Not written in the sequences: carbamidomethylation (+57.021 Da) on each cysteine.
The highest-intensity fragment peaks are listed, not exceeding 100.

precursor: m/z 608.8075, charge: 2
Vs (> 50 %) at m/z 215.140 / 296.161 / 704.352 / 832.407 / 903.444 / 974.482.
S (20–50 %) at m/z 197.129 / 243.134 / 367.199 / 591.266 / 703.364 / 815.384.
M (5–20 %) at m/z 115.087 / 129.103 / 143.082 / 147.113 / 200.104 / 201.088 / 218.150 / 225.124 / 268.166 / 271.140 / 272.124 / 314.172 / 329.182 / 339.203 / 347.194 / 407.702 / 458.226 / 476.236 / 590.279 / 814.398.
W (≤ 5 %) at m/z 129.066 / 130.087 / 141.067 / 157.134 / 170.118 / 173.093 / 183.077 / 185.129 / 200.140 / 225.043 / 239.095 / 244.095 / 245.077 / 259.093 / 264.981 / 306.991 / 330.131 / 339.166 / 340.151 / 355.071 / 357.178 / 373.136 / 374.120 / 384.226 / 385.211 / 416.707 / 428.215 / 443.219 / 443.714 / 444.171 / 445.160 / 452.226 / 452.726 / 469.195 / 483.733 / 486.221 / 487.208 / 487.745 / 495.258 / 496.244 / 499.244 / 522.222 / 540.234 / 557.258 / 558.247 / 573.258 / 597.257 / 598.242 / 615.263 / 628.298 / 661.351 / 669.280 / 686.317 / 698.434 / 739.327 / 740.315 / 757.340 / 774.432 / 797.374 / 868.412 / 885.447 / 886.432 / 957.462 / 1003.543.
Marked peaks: {"y1 +K": 147.113, "y2 +A": 218.150, "y3 +E": 347.194, "y4 +E": 476.236, "y5 +N[+0.9840]": 591.266, "y6 +L": 704.352, "y7 +Q": 832.407, "y7++": 416.707, "y8 +A": 903.444, "y8++": 452.226, "y9 +A": 974.482, "y9++": 487.745, "b2 +EL": 243.134, "b3 +A": 314.172, "b4 +A": 385.211, "y1-H2O": 129.103, "y1-NH3": 130.087, "y2-H2O": 200.140, "y3-H2O": 329.182, "y4-H2O": 458.226, "y5-H2O": 573.258, "y7-H2O": 814.398, "y7-NH3": 815.384, "y7-H2O++": 407.702, "y8-H2O++": 443.219, "y8-NH3++": 443.714, "y9-NH3": 957.462, "b2-H2O": 225.124, "b3-H2O": 296.161, "b4-H2O": 367.199, "b5-H2O": 495.258, "b5-NH3": 496.244, "a2": 215.140, "internal AA-CO": 115.087, "internal AA": 143.082, "internal LA-CO": 157.134, "internal EA-CO": 173.093, "internal EA-H2O": 183.077, "internal LA": 185.129, "internal AQ": 200.104, "internal EA": 201.088, "internal N[+0.9840]E": 245.077, "internal EE": 259.093, "internal AAQ": 271.140, "internal EEA": 330.131, "internal QLN[+0.9840]": 357.178, "internal N[+0.9840]EE": 374.120, "internal LAAQ": 384.226, "internal AQLN[+0.9840]": 428.215, "internal N[+0.9840]EEA": 445.160, "internal QLN[+0.9840]E": 486.221, "internal LN[+0.9840]EE": 487.208, "y8++ isotope": 452.726}
Proposed peptide: ELAAQLN[+0.9840]EEAK (95%) or ELAAQ[+0.9840]LNEEAK (5%)
Too few site-determining ions to place the modification firmly.
Modifications: deamidation on N7 | Molecular formula: C51H85N13O21 | Precursor mass error: +1.8 ppm | Matched intensity: 79% | Backbone bonds with an ion: 9 of 10 | From protein: FACT complex subunit SPT16 (SUPT16H, Q9Y5B9) | Location: 480-490 | Taxon: Homo sapiens | Neutral mass: 1215.600 Da | Residues the ladder does not order: E1-L2

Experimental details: Organism of origin: Homo sapiens. The proteins were cleaved with trypsin. Fragmentation mode: HCD.